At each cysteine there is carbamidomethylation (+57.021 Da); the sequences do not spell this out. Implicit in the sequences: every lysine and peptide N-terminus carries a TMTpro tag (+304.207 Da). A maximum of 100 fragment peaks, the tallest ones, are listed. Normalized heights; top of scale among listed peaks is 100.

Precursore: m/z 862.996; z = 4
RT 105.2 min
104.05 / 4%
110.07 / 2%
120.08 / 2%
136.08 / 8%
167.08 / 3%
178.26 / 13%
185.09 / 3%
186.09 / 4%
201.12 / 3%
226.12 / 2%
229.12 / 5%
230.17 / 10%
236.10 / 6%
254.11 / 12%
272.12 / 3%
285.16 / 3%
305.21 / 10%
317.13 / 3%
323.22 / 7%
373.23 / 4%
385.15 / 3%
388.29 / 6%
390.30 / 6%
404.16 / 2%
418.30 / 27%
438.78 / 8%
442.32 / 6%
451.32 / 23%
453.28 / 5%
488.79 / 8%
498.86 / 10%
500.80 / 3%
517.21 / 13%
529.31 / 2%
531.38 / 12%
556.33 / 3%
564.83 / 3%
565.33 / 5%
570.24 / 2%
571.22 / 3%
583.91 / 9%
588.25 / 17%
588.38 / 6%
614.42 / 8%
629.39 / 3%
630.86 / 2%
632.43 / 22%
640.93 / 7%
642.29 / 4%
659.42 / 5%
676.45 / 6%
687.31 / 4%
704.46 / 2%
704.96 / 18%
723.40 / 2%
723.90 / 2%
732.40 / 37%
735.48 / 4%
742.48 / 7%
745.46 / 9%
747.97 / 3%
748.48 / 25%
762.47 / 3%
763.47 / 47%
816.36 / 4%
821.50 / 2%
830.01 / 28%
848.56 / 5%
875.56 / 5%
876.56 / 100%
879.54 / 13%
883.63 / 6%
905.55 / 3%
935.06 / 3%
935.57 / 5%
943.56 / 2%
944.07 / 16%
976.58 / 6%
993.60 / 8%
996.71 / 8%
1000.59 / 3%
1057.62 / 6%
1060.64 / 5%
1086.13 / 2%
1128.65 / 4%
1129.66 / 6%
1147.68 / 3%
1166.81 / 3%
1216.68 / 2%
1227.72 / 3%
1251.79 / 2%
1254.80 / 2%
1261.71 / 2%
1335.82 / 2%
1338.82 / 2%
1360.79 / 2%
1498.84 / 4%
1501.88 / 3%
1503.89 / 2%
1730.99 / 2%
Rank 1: IITMLPSSMNAVEVYSGANGILKK (prob. 0.99)
Modified residues: only the fixed ones; Backbone bonds with an ion: 20 of 23; Taxon: Mus musculus; Residues the ladder does not order: P6-S7, N10-A11, G20-I21
Fragment matches:
mz,ion
876.56,b(5)
763.47,b(4)
830.01,y(10)(2+)
418.30,b(1)
748.48,y(9)(2+)
451.32,y(1)
632.43,b(3)
704.96,y(8)(2+)
588.25,int PSSMNA
944.07,y(12)(2+)
517.21,int PSSMN
879.54,y(11)(2+)
531.38,b(2)
254.11,int PSS-H2O
305.21,tag ion
498.86,y(3)(2+)
583.91,y(5)(2+)
745.46,b(4)-H2O
993.60,y(13)(2+)
136.08,imm(Y)
996.71,y(3)
614.42,b(3)-H2O
640.93,y(6)(2+)
390.30,a(1)
676.45,y(7)(2+)
442.32,y(2)(2+)
1129.66,b(8)-H2O
883.63,y(2)
848.56,a(5)
229.12,int VE
935.57,y(12)-H2O(2+)+i
1060.64,b(7)
104.05,imm(M)
186.09,int NA
735.48,a(4)
285.16,int NAV
272.12,int PSS
935.06,y(12)-H2O(2+)
317.13,int MNA
201.12,int VE-CO
167.08,int PS-H2O
185.09,int PS
1166.81,y(5)
1147.68,b(8)
821.50,y(10)-NH3(2+)
404.16,int SMNA
1086.13,y(15)(2+)
Likely also present: IPNIYAIGDVVAGPMLAHK [z=3] - y(2) 588.38, b(3) 629.39, y(3) 659.42, b(4) 742.48, b(5) 905.55, b(6) 976.58, y(6) 1000.59, y(7) 1057.62, y(8) 1128.65, y(9) 1227.72, b(9) 1261.71, y(12) 1498.84

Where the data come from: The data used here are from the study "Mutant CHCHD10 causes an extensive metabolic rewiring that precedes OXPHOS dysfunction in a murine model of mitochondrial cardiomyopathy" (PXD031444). Taxonomy: Mus musculus. The sample: material: heart. Digestion of the proteins employed trypsin. Which instrument and fragmentation? Orbitrap Fusion Lumos and HCD.